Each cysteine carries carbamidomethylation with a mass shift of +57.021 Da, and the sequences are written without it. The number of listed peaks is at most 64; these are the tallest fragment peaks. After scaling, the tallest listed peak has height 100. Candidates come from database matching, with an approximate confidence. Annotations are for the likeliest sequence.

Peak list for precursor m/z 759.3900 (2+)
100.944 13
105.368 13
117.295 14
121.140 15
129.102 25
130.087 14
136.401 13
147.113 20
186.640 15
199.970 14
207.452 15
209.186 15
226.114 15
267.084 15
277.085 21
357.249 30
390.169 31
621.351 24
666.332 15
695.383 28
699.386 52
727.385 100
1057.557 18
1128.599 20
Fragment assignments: 147.113: y1, 357.249: y3, 699.386: y6, 1128.599: y10, 621.351: y11++, 277.085: b2, 390.169: b3, 129.102: y1-H2O, 130.087: y1-NH3, 727.385: p-CH4SO++
Sequence: M(+15.99)EIATKEPMNPIK - secure, 99%
Modifications: oxidation on M1; Calculated mass: 1516.7629 Da; Explained intensity: 61%; Bonds covered: 5 of 12; Protein match: Inorganic pyrophosphatase 2, mitochondrial (PPA2, Q9H2U2); Organism: Homo sapiens

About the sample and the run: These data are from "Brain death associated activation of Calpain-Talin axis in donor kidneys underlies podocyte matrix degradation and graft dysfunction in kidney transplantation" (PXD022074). Species: Homo sapiens. Experimental condition: run type: fraction series; material: kidney cortex biopsy, pooled; fraction: gel slice 16. Digestion protease: trypsin. These spectra were measured on Q Exactive HF.